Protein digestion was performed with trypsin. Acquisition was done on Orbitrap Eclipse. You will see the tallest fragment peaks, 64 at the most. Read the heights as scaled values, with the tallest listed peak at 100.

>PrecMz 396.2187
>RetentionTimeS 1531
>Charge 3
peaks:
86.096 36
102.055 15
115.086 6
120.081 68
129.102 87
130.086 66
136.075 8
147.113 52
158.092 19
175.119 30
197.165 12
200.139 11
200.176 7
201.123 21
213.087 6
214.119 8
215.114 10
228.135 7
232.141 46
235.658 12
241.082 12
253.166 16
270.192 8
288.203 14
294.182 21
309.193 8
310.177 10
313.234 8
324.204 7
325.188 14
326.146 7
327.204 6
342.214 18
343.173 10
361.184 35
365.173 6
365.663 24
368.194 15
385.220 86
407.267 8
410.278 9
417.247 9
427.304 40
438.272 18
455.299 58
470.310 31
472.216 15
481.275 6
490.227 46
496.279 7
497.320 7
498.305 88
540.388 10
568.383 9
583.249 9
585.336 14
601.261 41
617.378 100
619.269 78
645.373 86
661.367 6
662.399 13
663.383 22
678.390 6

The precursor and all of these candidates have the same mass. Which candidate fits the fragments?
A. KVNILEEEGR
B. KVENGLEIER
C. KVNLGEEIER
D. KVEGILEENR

The answer is A, KVNILEEEGR.

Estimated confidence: 0.99
Assigned peaks:
175.12  y1 +R
232.14  y2 +G
361.18  y3 +E
490.23  y4 +E
619.27  y5 +E
342.21  b3 +KVN
455.30  b4 +I
568.38  b5 +L
158.09  y1-NH3
215.11  y2-NH3
343.17  y3-H2O
472.22  y4-H2O
601.26  y5-H2O
324.20  b3-H2O
325.19  b3-NH3
438.27  b4-NH3
200.18  a2
427.30  a4
540.39  a5
327.20  internal-VNI
86.10  immonium L/I
102.06  immonium E